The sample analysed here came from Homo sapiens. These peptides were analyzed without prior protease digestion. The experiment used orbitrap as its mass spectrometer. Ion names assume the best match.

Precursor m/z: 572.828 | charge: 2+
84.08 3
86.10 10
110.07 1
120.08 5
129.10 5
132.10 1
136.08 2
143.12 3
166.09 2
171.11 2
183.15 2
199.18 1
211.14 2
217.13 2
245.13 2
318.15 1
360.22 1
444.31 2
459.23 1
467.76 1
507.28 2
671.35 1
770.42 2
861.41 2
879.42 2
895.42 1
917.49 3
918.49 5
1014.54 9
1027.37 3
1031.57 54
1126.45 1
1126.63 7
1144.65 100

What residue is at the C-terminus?
That is leucine or isoleucine (L/I).

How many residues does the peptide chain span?
Number of residues: 9.

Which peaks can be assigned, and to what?
y1 132.10 | y3 444.31 | y7^2+ 467.76 | y8 1031.57 | b2 211.14 | b8^2+ 507.28 | y5-NH3 671.35 | y6-NH3 770.42 | y7-NH3 917.49 | y8-NH3 1014.54 | a2 183.15 | prec 1144.65 | int. PFVD 459.23 | imm. L/I 86.10 | imm. F 120.08

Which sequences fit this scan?
LPFVDERRL (confidence 99%)

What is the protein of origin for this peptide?
5'-3' exoribonuclease 2 (XRN2, Q9H0D6), residues 650 to 658.

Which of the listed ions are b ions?
b2 and b8.

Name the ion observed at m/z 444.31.
The identity of the m/z 444.31 peak is y3: the last 3 residues (RRL), charge 1+.

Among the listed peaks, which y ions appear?
y1, y3, y7 and y8.